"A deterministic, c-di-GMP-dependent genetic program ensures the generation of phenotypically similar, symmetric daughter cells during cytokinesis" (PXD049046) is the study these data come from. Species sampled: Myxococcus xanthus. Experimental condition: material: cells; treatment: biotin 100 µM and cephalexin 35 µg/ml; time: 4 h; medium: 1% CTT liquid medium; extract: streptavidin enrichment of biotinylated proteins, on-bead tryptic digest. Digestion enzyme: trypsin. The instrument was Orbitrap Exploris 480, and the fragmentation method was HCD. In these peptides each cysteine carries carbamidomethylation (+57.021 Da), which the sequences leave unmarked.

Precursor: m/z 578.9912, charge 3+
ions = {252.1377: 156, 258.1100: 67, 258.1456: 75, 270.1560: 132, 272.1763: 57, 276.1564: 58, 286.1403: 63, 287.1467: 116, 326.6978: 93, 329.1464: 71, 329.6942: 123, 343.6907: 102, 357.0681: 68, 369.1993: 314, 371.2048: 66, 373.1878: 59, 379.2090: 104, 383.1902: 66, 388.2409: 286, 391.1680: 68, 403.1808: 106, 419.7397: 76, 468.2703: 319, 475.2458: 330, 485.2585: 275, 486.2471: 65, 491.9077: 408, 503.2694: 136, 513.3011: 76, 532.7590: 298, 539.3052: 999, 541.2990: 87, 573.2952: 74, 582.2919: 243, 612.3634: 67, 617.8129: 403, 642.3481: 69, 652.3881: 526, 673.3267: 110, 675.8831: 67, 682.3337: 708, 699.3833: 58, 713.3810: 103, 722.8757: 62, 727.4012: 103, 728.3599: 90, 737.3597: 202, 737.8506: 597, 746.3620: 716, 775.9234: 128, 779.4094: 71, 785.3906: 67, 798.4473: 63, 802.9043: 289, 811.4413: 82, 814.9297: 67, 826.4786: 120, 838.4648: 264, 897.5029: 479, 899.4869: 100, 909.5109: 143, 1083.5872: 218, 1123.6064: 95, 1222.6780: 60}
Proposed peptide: LAAEKVDVAWLAVHGR (99%)
Modifications: none
Formula: C79H127N23O21
Calculated mass: 1733.9577 Da
Matched intensity: 39%
Cleavages seen: 12 of 15
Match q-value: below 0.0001
Protein's organism: Myxococcus xanthus
Stretches of unproven order: A3-E4, H14-R16
Interpreted peaks:
y5++: 270.1560
int. DVA: 286.1403
y6++: 326.6978
y3: 369.1993
int. AWL: 371.2048
y7++: 419.7397
y4: 468.2703
b5: 513.3011
y5: 539.3052
y15+++: 541.2990
b6: 612.3634
y6: 652.3881
y12++: 675.8831
b7: 727.4012
y14++: 775.9234
y15++: 811.4413
b8: 826.4786
y7: 838.4648
b9: 897.5029
y8: 909.5109
b10: 1083.5872
y10: 1123.6064
y11: 1222.6780